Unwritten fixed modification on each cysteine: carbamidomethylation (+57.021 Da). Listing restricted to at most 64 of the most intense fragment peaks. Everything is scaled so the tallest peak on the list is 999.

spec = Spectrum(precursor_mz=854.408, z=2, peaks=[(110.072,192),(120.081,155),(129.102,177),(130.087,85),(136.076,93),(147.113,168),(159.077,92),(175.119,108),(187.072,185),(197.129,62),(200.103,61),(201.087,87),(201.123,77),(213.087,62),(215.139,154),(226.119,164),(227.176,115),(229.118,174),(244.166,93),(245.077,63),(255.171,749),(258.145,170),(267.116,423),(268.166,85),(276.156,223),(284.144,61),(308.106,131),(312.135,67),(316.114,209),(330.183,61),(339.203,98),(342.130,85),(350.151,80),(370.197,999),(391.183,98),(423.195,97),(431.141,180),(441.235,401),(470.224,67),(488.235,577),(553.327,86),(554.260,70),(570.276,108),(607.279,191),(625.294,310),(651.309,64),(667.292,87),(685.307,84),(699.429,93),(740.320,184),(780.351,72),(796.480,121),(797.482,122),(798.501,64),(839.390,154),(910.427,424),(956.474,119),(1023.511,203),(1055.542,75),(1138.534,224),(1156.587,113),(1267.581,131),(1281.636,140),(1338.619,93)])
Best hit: (fo)-LLDAEDIAVDHPDEK (strong)
PTMs: formylation on the N-terminus
Formula: C73H114N18O29
Calculated mass: 1706.7999 Da
Explained intensity: 70%
Observed mass: 1706.801 Da
Fragment matches: 370.20 (b3+), 255.17 (b2+), 488.24 (y4+), 910.43 (y8+), 441.24 (b4+), 625.29 (y5+), 1138.53 (y10+), 276.16 (y2+), 316.11 (internal DAE), 1023.51 (y9+), 110.07 (imm. H), 607.28 (y5-H2O+), 187.07 (internal DA), 740.32 (y6+), 431.14 (internal DAED), 129.10 (y1-H2O+), 229.12 (internal LD), 258.15 (y2-H2O+), 147.11 (y1+), 839.39 (y7+), 1267.58 (y11+), 227.18 (a2+), 570.28 (b5+), 391.18 (y3+), 1338.62 (y12+), 159.08 (internal DA-CO), 667.29 (b6-H2O+), 201.09 (internal AE), 130.09 (y1-NH3+), 342.13 (internal PDE), 685.31 (b6+), 201.12 (internal LD-CO), 470.22 (y4-H2O+), 245.08 (internal ED), 213.09 (internal PD)

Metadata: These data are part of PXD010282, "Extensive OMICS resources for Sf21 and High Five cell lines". The study covers Spodoptera frugiperda and Trichoplusia ni. The sample: strain: Sf21; material: cells; extract: tryptic peptides, high pH reversed-phase prefractionated; method: MaxQuant Andromeda peak list, HCD FTMS. Protein cleavage by trypsin. The software merged each recognised isotope cluster into one peak at charge 1.